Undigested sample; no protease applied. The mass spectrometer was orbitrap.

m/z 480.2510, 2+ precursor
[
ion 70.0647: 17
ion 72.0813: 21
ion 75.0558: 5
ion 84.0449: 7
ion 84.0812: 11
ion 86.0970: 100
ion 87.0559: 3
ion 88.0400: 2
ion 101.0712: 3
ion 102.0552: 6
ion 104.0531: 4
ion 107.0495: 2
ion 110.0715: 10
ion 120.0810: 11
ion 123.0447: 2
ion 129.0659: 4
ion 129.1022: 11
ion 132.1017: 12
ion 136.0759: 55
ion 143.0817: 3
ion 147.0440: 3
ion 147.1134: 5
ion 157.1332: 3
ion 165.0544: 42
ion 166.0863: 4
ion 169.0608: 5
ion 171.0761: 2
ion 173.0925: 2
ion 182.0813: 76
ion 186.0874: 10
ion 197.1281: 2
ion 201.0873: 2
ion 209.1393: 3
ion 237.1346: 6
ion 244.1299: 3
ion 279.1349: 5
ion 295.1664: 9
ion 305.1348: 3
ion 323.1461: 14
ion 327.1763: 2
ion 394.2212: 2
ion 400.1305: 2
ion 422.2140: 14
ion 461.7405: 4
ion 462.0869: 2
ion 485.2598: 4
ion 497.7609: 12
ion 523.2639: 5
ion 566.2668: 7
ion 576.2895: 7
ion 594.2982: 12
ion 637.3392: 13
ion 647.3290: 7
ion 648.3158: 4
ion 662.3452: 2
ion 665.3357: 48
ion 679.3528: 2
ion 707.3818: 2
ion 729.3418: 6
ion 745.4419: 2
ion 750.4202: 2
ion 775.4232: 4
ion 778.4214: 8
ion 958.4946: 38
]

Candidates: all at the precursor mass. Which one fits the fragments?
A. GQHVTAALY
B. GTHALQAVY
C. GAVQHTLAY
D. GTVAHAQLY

A, peptide GQHVTAALY.

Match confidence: confident, 99%
Identified fragments: imm. V 72.0813 | imm. Q-NH3 84.0449 | imm. L/I 86.0970 | imm. Q 101.0712 | imm. H 110.0715 | imm. Y 136.0759 | internal AA 143.0817 | b2-NH3 169.0608 | internal TA 173.0925 | y1 182.0813 | b2 186.0874 | internal HV-CO 209.1393 | internal HV 237.1346 | internal TAA 244.1299 | y2 295.1664 | b3-H2O 305.1348 | b3 323.1461 | a4 394.2212 | b4 422.2140 | b5 523.2639 | b6-H2O 576.2895 | b6 594.2982 | a7 637.3392 | b7-H2O 647.3290 | b7-NH3 648.3158 | b7 665.3357 | b8 778.4214